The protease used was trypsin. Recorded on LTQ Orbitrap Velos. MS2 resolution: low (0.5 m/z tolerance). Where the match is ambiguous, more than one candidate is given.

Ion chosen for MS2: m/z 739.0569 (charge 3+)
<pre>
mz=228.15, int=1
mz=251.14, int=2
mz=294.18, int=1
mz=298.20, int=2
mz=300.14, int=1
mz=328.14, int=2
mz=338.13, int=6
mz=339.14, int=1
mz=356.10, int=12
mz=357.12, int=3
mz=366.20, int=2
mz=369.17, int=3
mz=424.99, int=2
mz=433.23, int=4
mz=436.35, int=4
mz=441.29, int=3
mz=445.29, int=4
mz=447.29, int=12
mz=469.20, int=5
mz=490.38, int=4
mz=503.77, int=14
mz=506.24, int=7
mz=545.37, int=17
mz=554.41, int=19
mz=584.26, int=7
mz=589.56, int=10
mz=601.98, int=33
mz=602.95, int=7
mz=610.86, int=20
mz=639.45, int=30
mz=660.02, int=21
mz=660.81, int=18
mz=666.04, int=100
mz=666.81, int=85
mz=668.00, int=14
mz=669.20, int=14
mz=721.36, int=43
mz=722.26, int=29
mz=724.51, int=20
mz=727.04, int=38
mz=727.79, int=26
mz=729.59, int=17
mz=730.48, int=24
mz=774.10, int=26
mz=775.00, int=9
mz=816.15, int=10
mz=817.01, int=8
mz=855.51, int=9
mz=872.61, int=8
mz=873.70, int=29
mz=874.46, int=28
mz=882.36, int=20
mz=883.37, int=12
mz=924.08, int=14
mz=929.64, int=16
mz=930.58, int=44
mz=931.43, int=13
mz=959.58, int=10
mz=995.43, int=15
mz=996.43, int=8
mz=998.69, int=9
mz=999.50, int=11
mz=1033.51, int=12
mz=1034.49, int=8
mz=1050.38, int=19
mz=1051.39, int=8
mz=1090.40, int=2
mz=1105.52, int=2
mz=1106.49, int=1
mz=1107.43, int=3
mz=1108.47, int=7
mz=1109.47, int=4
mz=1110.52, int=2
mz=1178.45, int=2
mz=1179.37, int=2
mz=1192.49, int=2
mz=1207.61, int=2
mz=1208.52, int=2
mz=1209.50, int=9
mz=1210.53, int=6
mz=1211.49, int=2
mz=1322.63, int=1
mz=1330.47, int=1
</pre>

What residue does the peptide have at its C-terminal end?
Lysine, symbol K.

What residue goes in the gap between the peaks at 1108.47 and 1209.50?
The interval measures 101.03 and matches threonine (T), residue mass 101.05.

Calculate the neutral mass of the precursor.
2214.149 Da. Working: subtract the proton mass 1.00728 from the m/z, then multiply by 3.

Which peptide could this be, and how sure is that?
FAHIDGDHLTLLNVYHAFK[Label:2H(4)] (very strong)

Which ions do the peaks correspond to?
{"930.58": "y(16)++", "721.36": "y(12)-H2O++", "601.98": "b(11)-H2O++", "774.10": "b(14)++", "730.48": "y(12)++", "882.36": "y(7)", "724.51": "b(13)++", "610.86": "b(11)++", "554.41": "b(10)++", "545.37": "b(10)-H2O++", "995.43": "y(8)", "503.77": "b(9)++", "924.08": "b(16)++", "1033.51": "b(18)++", "883.37": "y(7) isotope", "447.29": "b(8)++", "356.10": "b(3)", "999.50": "y(17)++", "959.58": "b(17)++", "1209.50": "y(10)", "855.51": "b(15)++", "996.43": "y(8) isotope", "1108.47": "y(9)", "584.26": "b(5)", "506.24": "y(4)", "1210.53": "y(10) isotope", "338.13": "b(3)-H2O", "469.20": "b(4)", "1109.47": "y(9) isotope", "369.17": "y(3)", "357.12": "b(3) isotope", "441.29": "a(4)", "1107.43": "b(10)"}

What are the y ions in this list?
y3, y4, y7, y8, y9, y10, y12, y16 and y17.

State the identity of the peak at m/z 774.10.
Ion: b(14)++. m/z: 774.10. Corresponds to the first 14 residues (FAHIDGDHLTLLNV), charge 2+.

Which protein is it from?
ATP-dependent RNA helicase DHX15 (DHX15, O43143), residues 617 to 635.

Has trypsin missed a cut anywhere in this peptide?
No.